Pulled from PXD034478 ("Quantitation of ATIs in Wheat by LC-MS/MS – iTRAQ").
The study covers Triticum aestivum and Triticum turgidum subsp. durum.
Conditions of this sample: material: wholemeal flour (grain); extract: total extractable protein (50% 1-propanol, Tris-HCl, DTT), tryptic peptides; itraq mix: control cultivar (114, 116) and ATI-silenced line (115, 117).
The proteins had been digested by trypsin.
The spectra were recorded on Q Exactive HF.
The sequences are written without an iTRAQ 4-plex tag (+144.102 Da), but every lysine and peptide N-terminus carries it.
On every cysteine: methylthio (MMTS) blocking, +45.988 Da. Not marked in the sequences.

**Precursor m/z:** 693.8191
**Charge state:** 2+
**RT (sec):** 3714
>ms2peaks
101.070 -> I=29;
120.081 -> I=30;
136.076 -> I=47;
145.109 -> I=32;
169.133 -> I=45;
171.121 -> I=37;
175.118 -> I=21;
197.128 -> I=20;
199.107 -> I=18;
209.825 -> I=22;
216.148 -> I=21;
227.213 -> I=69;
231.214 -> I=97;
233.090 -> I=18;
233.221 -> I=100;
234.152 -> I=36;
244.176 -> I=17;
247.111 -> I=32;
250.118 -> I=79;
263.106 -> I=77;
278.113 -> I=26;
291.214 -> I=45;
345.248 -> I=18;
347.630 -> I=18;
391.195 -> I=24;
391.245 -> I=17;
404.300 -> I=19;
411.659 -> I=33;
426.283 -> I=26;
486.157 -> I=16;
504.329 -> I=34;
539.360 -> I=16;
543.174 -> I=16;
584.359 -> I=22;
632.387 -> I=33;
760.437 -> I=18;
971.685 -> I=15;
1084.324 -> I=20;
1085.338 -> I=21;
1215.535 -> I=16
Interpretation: VFLQQQCSPM[+15.9949], 99%
Molecular formula: C56[13C]3H95N14[15N]O17S3
Calculated mass: 1385.6263 Da
Error: -1.9 ppm
Share of listed intensity explained: 22%
Bond coverage: 5 of 9
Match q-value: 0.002
Observed mass: 1385.624 Da
Peaks accounted for:
| m/z | ion |
|---|---|
| 101.070 | immonium Q |
| 120.081 | immonium F |
| 145.109 | cleaved tag |
| 199.107 | y_2-CH4SO |
| 244.176 | b_1 |
| 263.106 | y_2 |
| 391.245 | b_2 |
| 504.329 | b_3 |
| 632.387 | b_4 |